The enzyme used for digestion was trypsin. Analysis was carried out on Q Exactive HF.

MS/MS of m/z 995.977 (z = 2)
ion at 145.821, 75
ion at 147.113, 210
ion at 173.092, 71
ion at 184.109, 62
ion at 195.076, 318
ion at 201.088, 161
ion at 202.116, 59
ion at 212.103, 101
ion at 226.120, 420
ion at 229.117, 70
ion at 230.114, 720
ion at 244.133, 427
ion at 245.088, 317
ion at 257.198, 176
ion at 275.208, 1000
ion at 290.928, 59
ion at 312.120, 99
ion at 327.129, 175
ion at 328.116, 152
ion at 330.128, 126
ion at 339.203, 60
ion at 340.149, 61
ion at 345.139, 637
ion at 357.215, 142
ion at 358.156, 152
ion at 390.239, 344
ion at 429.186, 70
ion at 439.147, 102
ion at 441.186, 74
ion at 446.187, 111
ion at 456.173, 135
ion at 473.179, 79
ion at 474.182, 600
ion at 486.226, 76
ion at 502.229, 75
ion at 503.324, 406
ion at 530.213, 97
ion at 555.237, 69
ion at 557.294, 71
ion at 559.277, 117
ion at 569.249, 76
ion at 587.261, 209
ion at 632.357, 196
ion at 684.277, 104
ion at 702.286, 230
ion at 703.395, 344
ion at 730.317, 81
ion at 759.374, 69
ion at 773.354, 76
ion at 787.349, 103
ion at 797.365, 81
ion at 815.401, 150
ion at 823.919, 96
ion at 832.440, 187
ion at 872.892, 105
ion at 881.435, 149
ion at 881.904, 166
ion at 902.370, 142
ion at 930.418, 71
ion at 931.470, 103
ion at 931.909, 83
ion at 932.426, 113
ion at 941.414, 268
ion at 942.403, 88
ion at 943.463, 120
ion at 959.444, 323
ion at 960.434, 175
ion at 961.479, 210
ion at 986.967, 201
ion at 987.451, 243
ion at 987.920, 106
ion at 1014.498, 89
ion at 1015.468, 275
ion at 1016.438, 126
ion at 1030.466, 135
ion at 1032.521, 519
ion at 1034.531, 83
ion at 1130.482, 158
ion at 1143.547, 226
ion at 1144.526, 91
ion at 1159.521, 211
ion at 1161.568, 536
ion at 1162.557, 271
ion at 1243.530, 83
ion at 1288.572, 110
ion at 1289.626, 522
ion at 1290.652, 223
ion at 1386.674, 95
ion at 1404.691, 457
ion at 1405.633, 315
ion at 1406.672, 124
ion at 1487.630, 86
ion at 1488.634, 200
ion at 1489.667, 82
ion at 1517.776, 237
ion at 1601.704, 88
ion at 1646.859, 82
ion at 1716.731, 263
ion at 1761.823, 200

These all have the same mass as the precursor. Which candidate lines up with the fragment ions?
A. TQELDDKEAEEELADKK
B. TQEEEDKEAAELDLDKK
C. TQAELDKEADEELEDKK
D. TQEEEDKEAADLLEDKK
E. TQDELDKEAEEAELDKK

Option E: TQDELDKEAEEAELDKK. Matches (b and y ions) = 20 for A, 10 for B, 9 for C, 9 for D and 28 for E.

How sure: confident
Matched peaks:
y1 +K: 147.11
y2 +K: 275.21
y3 +D: 390.24
y4 +L: 503.32
y5 +E: 632.36
y6 +A: 703.40
y7 +E: 832.44
y8 +E: 961.48
y9 +A: 1032.52
y10 +E: 1161.57
y12 +DK: 1404.69
y13 +L: 1517.78
y13(2+): 759.37
y14(2+) +E: 823.92
y15 +D: 1761.82
y15(2+): 881.44
b2 +TQ: 230.11
b3 +D: 345.14
b4 +E: 474.18
b5 +L: 587.26
b6 +D: 702.29
b8 +KE: 959.44
b9 +A: 1030.47
b10 +E: 1159.52
b11 +E: 1288.57
b13 +AE: 1488.63
b14 +L: 1601.70
b15 +D: 1716.73
y2-H2O: 257.20
y7-NH3: 815.40
y8-H2O: 943.46
y9-H2O: 1014.50
y10-H2O: 1143.55
y10-NH3: 1144.53
y12-H2O: 1386.67
b2-H2O: 212.10
b3-H2O: 327.13
b3-NH3: 328.12
b4-H2O: 456.17
b5-H2O: 569.25
b6-H2O: 684.28
b8-H2O: 941.41
b8-NH3: 942.40
a2: 202.12
a4: 446.19
precursor-H2O(2+): 986.97
precursor-NH3(2+): 987.45
int. EA-CO: 173.09
int. EA: 201.09
int. LD: 229.12
int. EAE-H2O: 312.12
int. EAE: 330.13
int. LDK: 357.22